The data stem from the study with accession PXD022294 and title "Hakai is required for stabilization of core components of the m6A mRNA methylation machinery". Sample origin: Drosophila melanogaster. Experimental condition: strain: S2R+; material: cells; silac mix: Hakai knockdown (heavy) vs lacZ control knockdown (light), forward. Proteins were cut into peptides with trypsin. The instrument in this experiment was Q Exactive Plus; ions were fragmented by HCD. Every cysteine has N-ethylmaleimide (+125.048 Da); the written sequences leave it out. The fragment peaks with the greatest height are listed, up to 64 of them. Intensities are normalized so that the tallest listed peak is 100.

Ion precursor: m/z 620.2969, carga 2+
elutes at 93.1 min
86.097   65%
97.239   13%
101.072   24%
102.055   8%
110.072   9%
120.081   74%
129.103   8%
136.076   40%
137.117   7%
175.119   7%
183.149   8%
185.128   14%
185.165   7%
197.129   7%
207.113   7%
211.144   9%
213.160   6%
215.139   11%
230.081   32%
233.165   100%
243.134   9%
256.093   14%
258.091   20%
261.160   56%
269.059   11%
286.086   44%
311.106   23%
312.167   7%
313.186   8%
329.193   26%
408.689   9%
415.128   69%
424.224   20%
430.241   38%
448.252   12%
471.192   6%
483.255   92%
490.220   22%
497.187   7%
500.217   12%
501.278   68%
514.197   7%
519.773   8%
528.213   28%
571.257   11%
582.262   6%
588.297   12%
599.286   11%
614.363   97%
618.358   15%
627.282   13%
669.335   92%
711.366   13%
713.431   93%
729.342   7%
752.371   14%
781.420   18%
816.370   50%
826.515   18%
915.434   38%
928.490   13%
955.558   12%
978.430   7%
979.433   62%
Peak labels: 185.128 y1, 483.255 y4, 669.335 y5, 816.370 y6, 408.689 y6^2, 979.433 y7, 490.220 y7^2, 261.160 b2, 424.224 b3, 571.257 b4, 752.371 y6-CH4SO, 915.434 y7-CH4SO, 233.165 a2, 588.297 prec-CH4SO^2, 311.106 internal YM(+15.99), 497.187 internal YM(+15.99)W, 86.097 imm L/I, 120.081 imm F, 136.076 imm Y
Sequence: FLYM(+15.99)WPNSR(+10.01), 98%
Mods: oxidation on M4 and a heavy SILAC label on R9 | Chemical formula: C52[13C]6H80N10[15N]4O14S | Calculated monoisotopic mass: 1238.5782 Da | Precursor mass error: +0.9 ppm | Explained intensity: 48% | Bonds covered: 5 of 8 | Source protein: Probable methylcrotonoyl-CoA carboxylase beta chain, mitochondrial (Mccc2, Q9V9A7) | Species: Drosophila melanogaster | Precursor neutral mass: 1238.579 Da | Order not shown by the fragments: F1-L2, P6-S8